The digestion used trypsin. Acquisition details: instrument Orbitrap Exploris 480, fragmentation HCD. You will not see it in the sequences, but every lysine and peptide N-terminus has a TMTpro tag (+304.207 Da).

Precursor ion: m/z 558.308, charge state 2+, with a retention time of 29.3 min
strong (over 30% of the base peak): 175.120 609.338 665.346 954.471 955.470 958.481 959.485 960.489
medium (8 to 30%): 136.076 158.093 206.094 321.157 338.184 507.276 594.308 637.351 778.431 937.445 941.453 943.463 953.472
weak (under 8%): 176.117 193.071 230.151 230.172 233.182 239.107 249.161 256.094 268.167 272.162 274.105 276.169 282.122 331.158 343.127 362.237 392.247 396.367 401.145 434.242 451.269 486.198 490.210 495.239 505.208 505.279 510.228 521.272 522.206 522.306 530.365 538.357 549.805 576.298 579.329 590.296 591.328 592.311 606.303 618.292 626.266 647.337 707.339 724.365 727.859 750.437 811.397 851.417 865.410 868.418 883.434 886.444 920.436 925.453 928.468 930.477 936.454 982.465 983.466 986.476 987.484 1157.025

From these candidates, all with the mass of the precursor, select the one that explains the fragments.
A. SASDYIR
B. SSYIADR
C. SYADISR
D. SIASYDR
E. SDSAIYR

E.

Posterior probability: 0.99
Peak identities: 136.076 is Y immonium; 158.093 is y1-NH3; 175.120 is y1; 256.094 is int(DSA-H2O); 272.162 is int(SAI); 274.105 is int(DSA); 321.157 is y2-NH3; 338.184 is y2; 392.247 is b1; 434.242 is y3-NH3; 451.269 is y3; 505.279 is y4-NH3; 507.276 is b2; 522.306 is y4; 576.298 is b3-H2O; 591.328 is y5-H2O; 592.311 is y5-NH3; 594.308 is b3; 609.338 is y5; 637.351 is a4; 647.337 is b4-H2O; 665.346 is b4; 707.339 is y6-NH3; 724.365 is y6; 750.437 is a5; 778.431 is b5